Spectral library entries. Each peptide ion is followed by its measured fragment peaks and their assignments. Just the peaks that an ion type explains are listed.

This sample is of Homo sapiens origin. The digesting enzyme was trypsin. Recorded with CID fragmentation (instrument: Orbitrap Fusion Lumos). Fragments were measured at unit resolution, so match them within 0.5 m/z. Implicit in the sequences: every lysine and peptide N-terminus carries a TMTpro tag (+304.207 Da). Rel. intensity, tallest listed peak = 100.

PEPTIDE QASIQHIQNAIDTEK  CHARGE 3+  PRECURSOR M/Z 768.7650
451.20 <18> y1
485.29 <40> b6++
541.87 <28> b7++
580.16 <12> y2
605.63 <16> b8++
663.04 <32> b9++
681.24 <30> y3
698.64 <100> b10++
704.16 <8> b4
736.74 <14> y10++
755.42 <35> b11++
796.31 <38> y4
797.35 <14> y4 iso1
812.25 <19> b12++
832.42 <16> b5
833.42 <8> b5 iso1
853.98 <9> b13-H2O++
863.34 <8> b13++
909.37 <17> y5
910.44 <12> y5 iso1
969.44 <8> b6
980.43 <8> y6
1094.43 <11> y7
Conf.: firm, 99%